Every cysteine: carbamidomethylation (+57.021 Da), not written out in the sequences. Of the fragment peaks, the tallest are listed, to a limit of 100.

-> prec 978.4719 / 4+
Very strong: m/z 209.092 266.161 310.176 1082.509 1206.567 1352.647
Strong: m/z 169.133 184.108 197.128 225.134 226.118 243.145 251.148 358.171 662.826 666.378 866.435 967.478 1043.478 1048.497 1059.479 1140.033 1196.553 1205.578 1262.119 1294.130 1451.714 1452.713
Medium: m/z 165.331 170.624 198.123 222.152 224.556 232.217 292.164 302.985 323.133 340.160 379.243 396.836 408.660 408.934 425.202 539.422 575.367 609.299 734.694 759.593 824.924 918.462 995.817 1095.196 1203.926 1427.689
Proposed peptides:
1. NKDTTAAEDIHKPVISSNYDM[+15.9949]LVFGTEHDKLDYK, high
Modifications: oxidation on M21
Theoretical neutral mass: 3909.8731 Da
Explained intensity: 60%
Backbone bonds with an ion: 11 of 33
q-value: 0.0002
Source protein: (P)ppGpp synthetase I, SpoT/RelA (Fjoh_2223, A5FHR5)
Location: 572-605
Taxon: Flavobacterium johnsoniae
Measured neutral mass: 3909.858 Da
Explained peaks: y11 1352.647, y2 310.176, b29+++ 1082.509, int HK 266.161, b2-NH3 226.118, y10 1205.578, b2 243.145, y17-H2O++ 1043.478, y12 M+1 1452.713, int PV 197.128, int PV-CO 169.133, y12 1451.714, y22-CH4SO++ 1262.119, b3 358.171, y5 666.378, y22++ 1294.130, b12++ 662.826, b11 1196.553, b2-H2O 225.134, int IH 251.148, b3-H2O 340.160, y3 425.202, y7 918.462, int IHK 379.243, y2-H2O 292.164

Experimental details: The sample material stems from Flavobacterium johnsoniae UW101. Conditions of this sample: strain: UW101; extract: SDS-PAGE gel bands, trypsin digest. The enzyme used for digestion was trypsin. The spectra were recorded on Orbitrap Fusion Lumos.